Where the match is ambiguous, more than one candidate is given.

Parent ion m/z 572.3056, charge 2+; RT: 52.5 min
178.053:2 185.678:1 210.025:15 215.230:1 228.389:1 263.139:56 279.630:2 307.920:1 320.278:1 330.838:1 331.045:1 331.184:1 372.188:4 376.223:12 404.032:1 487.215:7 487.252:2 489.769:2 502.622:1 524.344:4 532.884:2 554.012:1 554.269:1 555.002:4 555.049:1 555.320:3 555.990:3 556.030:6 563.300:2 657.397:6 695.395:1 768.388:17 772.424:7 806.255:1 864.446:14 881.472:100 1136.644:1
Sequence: YVLSSQAFTK
Confidence: uncertain, 60%
Alternatives: something else (uncertain, 40%)
Precursor neutral mass: 1142.597 Da
Annotated peaks: 768.388 -> y_7 | 881.472 -> y_8 | 263.139 -> b_2 | 376.223 -> b_3 | 864.446 -> y_8-NH3 | 563.300 -> precursor-H2O++

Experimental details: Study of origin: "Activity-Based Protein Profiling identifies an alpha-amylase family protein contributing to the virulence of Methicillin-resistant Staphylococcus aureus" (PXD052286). This sample is of Staphylococcus aureus origin. The sample: strain: USA300 JE2; material: cells; medium: tryptic soy agar with 100 mM MgCl2; time: 24 h growth; extract: streptavidin enrichment of probe-labelled proteins. Cleaved with trypsin. Instrument: LTQ Orbitrap, CID.